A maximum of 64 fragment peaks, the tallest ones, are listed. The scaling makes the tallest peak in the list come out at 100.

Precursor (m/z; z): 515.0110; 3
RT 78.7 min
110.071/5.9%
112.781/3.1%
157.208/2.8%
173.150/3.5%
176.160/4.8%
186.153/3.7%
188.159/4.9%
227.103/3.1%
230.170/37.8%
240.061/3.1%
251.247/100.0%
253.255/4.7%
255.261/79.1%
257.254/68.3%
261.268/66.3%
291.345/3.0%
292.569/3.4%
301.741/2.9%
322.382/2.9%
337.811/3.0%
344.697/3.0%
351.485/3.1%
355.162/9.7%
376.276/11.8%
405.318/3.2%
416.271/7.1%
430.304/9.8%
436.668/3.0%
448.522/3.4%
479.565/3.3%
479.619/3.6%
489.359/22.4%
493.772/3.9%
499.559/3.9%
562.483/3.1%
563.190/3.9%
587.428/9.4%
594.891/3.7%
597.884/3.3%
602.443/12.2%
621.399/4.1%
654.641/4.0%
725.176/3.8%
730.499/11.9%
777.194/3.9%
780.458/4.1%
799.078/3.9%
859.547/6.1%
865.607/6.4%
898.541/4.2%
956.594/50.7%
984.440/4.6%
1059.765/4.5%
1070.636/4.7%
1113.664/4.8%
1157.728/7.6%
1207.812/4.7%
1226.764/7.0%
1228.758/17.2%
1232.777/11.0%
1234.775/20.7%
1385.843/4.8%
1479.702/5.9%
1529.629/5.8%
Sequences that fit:
1) [+229.1629]-K[+229.1629]PEQIIK[+229.1629], 0.99
Modified residues: a TMT 6/10/11-plex tag on the N-terminus, a TMT 6/10/11-plex tag on K1 and a TMT 6/10/11-plex tag on K7
Error: -0.1 ppm
Matched intensity: 22%
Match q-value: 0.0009
Species: Mytilus galloprovincialis
Assigned peaks:
| m/z | ion |
|---|---|
| 376.28 | y1 |
| 489.36 | y2 |
| 602.44 | y3 |
| 730.50 | y4 |
| 859.55 | y5 |
| 956.59 | y6 |
| 587.43 | b1 |
| 230.17 | tag ion |

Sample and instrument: The sample derives from Mytilus galloprovincialis. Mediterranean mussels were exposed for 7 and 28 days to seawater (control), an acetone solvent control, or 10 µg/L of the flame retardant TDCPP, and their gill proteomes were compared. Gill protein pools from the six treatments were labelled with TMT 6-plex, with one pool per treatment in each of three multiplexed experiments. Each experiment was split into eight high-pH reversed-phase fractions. Conditions of this sample: run type: fraction series; material: gills; mixed conditions: control, solvent control (acetone) and TDCPP 10 µg/L at 7 and 28 days; extract: high pH reversed-phase peptide fraction; fraction: fraction 6. Proteolytic enzyme: trypsin. Spectrometer: LTQ Orbitrap Elite.